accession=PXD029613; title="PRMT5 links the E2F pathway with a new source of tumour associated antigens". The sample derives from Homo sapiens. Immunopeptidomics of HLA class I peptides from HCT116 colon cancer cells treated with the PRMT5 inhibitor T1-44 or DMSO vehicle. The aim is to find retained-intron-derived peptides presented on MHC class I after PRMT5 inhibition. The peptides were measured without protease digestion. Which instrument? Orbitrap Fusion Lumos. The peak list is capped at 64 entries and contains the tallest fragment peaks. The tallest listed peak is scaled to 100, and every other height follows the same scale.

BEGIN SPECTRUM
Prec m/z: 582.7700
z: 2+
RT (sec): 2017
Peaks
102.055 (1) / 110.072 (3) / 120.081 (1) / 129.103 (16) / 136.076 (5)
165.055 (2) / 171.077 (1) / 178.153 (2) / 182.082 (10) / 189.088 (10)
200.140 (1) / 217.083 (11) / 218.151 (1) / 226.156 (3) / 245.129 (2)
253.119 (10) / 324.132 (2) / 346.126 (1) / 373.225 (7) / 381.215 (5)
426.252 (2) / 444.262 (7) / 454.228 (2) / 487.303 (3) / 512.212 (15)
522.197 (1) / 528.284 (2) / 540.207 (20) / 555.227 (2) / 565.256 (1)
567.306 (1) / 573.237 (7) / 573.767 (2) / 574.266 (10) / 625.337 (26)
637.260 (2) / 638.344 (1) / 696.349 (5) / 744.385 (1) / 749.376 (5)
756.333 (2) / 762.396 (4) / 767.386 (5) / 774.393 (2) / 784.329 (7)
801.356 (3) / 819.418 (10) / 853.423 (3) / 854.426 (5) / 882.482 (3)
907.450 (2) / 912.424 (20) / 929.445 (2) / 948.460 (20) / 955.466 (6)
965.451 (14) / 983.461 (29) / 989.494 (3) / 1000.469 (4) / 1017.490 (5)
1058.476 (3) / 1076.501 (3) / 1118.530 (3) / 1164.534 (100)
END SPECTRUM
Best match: SEEGHPFKAY (0.65); else TDEGHPFKAY (0.25)
More than one peptide fits the precursor and some of the fragments.
Neutral mass: 1163.525 Da
Matched peaks (first sequence):
ion	m/z
Imm-E	102.055
Imm-H	110.072
Imm-F	120.081
Imm-Y	136.076
y1	182.082
a2	189.088
int(KA)	200.140
b2	217.083
int(PF)	245.129
y2	253.119
int(EGH)	324.132
b3	346.126
int(PFK)	373.225
y3	381.215
int(PFKA)	444.262
a5	512.212
b5-H2O	522.197
y4	528.284
b5	540.207
precursor-H2O^2	573.767
y5	625.337
b6	637.260
a7	756.333
y6	762.396
b7	784.329
y7	819.418
b8	912.424
y8	948.460
a9	955.466
b9-H2O	965.451
b9	983.461
precursor	1164.534